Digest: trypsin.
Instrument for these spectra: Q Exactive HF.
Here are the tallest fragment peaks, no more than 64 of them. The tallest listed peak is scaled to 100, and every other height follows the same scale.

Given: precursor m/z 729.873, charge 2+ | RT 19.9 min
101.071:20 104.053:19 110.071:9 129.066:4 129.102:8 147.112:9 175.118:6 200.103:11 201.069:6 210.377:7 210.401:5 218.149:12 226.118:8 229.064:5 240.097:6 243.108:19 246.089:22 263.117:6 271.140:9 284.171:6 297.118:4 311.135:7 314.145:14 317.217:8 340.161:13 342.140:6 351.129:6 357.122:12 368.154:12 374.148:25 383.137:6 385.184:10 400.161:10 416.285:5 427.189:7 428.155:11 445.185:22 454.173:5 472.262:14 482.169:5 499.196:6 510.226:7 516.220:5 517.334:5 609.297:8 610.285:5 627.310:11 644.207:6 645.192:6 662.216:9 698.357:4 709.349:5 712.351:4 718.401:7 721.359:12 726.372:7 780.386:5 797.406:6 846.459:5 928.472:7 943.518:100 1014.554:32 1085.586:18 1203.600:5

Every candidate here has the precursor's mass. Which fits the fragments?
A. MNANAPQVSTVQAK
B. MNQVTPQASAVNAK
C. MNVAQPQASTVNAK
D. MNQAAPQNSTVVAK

D; MNQAAPQNSTVVAK. In terms of matched b and y ions, the counts are 3 for A, 5 for B, 3 for C and 15 for D.

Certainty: firm, 99%
Assignments:
- 101.071: imm. Q
- 104.053: imm. M
- 129.102: y1-H2O
- 147.112: y1
- 200.103: internal QA
- 218.149: y2
- 226.118: internal PQ
- 229.064: b2-NH3
- 243.108: internal NQ
- 246.089: b2
- 271.140: internal QAA
- 314.145: internal NQA
- 317.217: y3
- 340.161: internal PQN
- 357.122: b3-NH3
- 374.148: b3
- 385.184: internal NQAA
- 416.285: y4
- 427.189: internal PQNS
- 428.155: b4-NH3
- 445.185: b4
- 472.262: y9 2+
- 499.196: b5-NH3
- 516.220: b5
- 517.334: y5
- 627.310: internal PQNSTV
- 718.401: y7
- 721.359: p-NH3 2+
- 846.459: y8
- 943.518: y9
- 1014.554: y10
- 1085.586: y11